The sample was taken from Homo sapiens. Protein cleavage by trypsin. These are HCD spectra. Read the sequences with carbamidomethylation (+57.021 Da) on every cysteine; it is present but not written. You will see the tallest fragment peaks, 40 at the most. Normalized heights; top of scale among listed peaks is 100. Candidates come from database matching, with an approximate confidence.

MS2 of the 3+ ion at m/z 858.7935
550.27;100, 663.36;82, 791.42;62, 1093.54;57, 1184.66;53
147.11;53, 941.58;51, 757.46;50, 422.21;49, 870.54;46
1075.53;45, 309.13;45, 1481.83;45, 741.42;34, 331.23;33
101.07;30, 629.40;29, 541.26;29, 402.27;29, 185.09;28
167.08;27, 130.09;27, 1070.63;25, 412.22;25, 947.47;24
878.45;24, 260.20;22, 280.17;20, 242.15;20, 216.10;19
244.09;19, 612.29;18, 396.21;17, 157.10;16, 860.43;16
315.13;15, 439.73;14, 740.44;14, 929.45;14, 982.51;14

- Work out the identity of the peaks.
  147.11 (y1); 260.20 (y2); 331.23 (y3); 402.27 (y4); 629.40 (y6); 757.46 (y7); 870.54 (y8); 941.58 (y9); 1070.63 (y10); 1184.66 (y11); 1481.83 (y14); 741.42 (y14^2+); 309.13 (b2); 422.21 (b3); 550.27 (b4); 663.36 (b5); 791.42 (b6); 396.21 (b6^2+); 878.45 (b7); 439.73 (b7^2+); 1093.54 (b9); 130.09 (y1-NH3); 740.44 (y7-NH3); 860.43 (b7-H2O); 947.47 (b8-H2O); 1075.53 (b9-H2O); 157.10 (internal-PS-CO); 167.08 (internal-PS-H2O); 185.09 (internal-PS); 216.10 (internal-QS); 242.15 (internal-LQ); 244.09 (internal-NE); 315.13 (internal-NEA); 412.22 (internal-PSLN); 541.26 (internal-PSLNE); 101.07 (imm Q)

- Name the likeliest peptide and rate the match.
  [Carbamyl]-QHLQIQSSQPSLNEAIQNLAAIK (prob. 0.99)